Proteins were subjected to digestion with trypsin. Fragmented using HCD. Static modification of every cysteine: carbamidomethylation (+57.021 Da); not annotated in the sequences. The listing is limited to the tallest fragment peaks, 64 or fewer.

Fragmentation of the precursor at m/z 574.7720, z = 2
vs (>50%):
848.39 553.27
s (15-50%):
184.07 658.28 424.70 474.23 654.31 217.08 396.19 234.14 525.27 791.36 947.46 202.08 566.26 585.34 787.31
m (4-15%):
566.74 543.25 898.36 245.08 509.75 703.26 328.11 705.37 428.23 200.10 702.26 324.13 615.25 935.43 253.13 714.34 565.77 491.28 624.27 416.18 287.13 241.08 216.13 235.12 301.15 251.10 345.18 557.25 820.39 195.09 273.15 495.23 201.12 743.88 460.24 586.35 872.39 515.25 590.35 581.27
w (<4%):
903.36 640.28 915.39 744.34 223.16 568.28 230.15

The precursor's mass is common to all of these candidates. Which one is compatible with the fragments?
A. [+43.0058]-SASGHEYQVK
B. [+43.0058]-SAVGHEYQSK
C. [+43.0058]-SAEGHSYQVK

Which one? B, [+43.0058]-SAVGHEYQSK. Matched fragment ions of the b and y series: 5 for A, 15 for B and 5 for C.

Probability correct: 0.99
Peak annotations:
184.07	b2-H2O
195.09	int(GH)
202.08	b2
216.13	y2-H2O
234.14	y2
273.15	a3
301.15	b3
324.13	int(GHE)
345.18	y3-NH3
396.19	y6++
424.70	y7++
474.23	y8++
495.23	b5
509.75	y9++
525.27	y4
566.26	precursor-NH3++
624.27	b6
654.31	y5
791.36	y6
848.39	y7
898.36	b8-NH3
915.39	b8
947.46	y8